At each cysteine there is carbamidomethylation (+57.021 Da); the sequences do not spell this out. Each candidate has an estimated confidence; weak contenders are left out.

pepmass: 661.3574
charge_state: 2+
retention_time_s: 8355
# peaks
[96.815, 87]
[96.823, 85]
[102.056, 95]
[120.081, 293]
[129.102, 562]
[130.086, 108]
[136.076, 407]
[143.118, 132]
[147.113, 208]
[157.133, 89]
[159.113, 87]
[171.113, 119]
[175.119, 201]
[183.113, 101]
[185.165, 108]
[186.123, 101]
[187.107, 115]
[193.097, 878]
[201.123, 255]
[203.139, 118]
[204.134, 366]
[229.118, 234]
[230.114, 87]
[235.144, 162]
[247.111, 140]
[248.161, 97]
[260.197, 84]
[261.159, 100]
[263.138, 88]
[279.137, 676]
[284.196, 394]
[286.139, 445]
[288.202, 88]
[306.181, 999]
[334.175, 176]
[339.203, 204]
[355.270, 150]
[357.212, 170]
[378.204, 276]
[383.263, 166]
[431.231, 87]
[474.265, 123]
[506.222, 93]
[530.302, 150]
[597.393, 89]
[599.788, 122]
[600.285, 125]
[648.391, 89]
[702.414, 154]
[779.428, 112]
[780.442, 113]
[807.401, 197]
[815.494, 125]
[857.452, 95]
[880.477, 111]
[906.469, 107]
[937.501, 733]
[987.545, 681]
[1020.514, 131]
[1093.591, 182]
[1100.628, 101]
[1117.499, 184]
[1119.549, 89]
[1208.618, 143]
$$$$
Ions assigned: 129.102 = y1-H2O; 130.086 = y1-NH3; 147.113 = y1; 201.123 = a2; 229.118 = b2; 248.161 = y2; 286.139 = b3; 648.391 = y6; 779.428 = y7; 880.477 = y8; 937.501 = y9; 1093.591 = y11; 1208.618 = y12
Peptide: IDGVGTMSLSITK
Probability: 99%
Modified residues: none; Theoretical neutral mass: 1320.6959 Da; Cleavages seen: 9 of 12; Termini: one end was not made by the enzyme

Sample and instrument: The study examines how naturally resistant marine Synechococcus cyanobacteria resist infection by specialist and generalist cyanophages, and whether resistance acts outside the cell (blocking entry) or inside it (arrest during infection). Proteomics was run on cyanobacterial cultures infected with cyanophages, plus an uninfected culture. Sample details: organism: Synechococcus; treatment: cyanophage infection. Peptides were produced with trypsin as the protease. Instrument = Q Exactive; fragmentation = HCD.